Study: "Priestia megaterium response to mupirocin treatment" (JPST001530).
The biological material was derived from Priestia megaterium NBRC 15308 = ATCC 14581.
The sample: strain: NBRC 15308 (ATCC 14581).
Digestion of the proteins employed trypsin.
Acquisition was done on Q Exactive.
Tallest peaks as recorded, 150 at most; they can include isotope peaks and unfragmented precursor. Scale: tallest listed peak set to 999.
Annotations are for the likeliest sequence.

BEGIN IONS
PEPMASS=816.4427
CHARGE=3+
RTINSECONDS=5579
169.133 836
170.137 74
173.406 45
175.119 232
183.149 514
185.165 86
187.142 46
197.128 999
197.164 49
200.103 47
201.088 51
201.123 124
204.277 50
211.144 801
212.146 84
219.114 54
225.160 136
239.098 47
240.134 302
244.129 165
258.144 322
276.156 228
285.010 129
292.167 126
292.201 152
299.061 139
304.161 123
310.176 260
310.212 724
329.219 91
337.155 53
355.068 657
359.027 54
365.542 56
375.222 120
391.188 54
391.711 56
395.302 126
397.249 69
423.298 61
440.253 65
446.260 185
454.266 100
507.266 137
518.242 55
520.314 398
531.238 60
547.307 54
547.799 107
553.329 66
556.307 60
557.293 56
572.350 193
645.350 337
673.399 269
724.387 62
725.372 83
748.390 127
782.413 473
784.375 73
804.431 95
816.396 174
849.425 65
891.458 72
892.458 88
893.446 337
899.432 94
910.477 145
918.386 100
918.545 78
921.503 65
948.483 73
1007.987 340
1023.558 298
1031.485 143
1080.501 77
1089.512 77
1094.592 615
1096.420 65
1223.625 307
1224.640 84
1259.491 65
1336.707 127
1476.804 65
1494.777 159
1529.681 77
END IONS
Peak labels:
276.16,y2 +EK
375.22,y3 +V
446.26,y4 +A
645.35,y6 +AQ
782.41,y7 +H
391.71,y7^2
910.48,y8 +Q
1023.56,y9 +I
1094.59,y10 +A
547.80,y10^2
1223.63,y11 +E
1336.71,y12 +I
1494.78,y14 +GT
891.46,y17^2 +SAE
211.14,b2 +IP
310.21,b3 +V
423.30,b4 +I
258.14,y2-H2O
556.31,y5-H2O
557.29,y5-NH3
892.46,y8-H2O
893.45,y8-NH3
292.20,b3-H2O
183.15,a2
395.30,a4
169.13,int(PV-CO)
197.13,int(PV)
200.10,int(AQ)
201.09,int(AE)
201.12,int(IS)
244.13,int(SGV)
454.27,int(PVISG)
553.33,int(PVISGV)
170.14,int(PV-CO) 13C
212.15,b2 13C
Ranked matches: {"IPVISGVSAEGTIEAIQHAQAVEK": 0.99}
PTMs: none
Monoisotopic mass: 2446.3068 Da
Error: -0.2 ppm
Bonds covered: 15 of 23
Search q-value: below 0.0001
Taxon: Priestia megaterium
Order not shown by the fragments: I1-P2, S5-V7, S8-E10, G11-T12, A19-Q20, E23-K24